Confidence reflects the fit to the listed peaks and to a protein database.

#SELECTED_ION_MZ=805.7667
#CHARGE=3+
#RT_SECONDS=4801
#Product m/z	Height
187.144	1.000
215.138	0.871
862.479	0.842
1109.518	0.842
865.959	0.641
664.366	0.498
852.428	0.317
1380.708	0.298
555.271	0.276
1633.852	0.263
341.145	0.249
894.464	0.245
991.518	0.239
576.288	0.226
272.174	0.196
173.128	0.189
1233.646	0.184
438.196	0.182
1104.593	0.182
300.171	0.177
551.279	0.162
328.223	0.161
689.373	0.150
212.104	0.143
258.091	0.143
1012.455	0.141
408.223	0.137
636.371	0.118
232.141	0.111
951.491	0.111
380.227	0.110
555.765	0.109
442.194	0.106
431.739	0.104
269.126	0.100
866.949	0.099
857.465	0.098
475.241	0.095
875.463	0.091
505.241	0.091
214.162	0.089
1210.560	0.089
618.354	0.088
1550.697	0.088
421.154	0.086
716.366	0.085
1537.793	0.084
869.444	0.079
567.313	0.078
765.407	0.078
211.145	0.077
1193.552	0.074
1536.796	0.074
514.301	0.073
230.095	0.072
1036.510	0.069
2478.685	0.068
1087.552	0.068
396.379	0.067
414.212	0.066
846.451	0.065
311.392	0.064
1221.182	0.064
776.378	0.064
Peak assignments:
| m/z | ion |
|---|---|
| 618.354 | y6 |
| 862.479 | y8 +PF |
| 431.739 | y8++ |
| 991.518 | y9 +E |
| 1104.593 | y10 +L |
| 1233.646 | y11 +E |
| 1380.708 | y12 +F |
| 1536.796 | y14 +GV |
| 1633.852 | y15 +P |
| 865.959 | y16++ +P |
| 894.464 | y17++ +G |
| 951.491 | y18++ +N |
| 215.138 | b2 +TI |
| 328.223 | b3 +L |
| 514.301 | b4 +W |
| 187.144 | a2 |
| 269.126 | int NGP |
| 272.174 | int LW-CO |
| 300.171 | int LW |
| 414.212 | int LWN |
| 1537.793 | y14 M+1 |
Rank 1: TILWNGPPGVFELEPFANGTKK (90%)
PTMs: none
Calculated monoisotopic mass: 2414.2634 Da
Explained intensity: 50%
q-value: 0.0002
Protein match: Phosphoglycerate kinase (ASPBRDRAFT_121608, A0A1L9UQT3)
Position in protein: 333-354

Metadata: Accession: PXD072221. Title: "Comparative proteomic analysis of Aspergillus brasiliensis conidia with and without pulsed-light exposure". Organism: Aspergillus brasiliensis CBS 101740. The sample: strain: CBS 101740; material: conidia; treatment: pulsed light; dose: 1.24 J/cm2. The proteins underwent trypsin digestion. Data were collected on Q Exactive HF.